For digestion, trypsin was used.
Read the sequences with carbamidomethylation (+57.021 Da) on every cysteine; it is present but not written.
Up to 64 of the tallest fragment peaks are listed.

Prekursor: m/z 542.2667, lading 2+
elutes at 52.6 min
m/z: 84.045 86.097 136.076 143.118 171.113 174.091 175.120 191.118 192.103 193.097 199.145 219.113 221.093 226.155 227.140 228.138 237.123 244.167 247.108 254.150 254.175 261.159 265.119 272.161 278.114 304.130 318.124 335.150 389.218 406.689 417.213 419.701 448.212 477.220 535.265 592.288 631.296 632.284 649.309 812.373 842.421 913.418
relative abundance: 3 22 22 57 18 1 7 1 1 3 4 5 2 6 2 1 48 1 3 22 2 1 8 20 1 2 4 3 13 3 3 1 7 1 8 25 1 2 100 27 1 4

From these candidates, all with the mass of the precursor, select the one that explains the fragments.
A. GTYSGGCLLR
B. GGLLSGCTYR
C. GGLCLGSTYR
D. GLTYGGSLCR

D (GLTYGGSLCR). How many b and y ions does each candidate match? 1 for A, 2 for B, 2 for C and 10 for D.

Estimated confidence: near certain
Fragment ions: y6 649.309, a2 143.118, internal TY-CO 237.123, y7 812.373, y5 592.288, immonium Y 136.076, immonium L/I 86.097, b3-H2O 254.150, b3 272.161, b2 171.113, internal TY 265.119, y4 535.265, y1 175.120, y8-H2O++ 448.212, y2-NH3 318.124, y8 913.418, internal YG-CO 193.097, y2 335.150, b4-H2O 417.213, internal TY-H2O 247.108, y7++ 406.689, internal YG 221.093, y6-NH3 632.284, a3 244.167, internal YGG 278.114, y6-H2O 631.296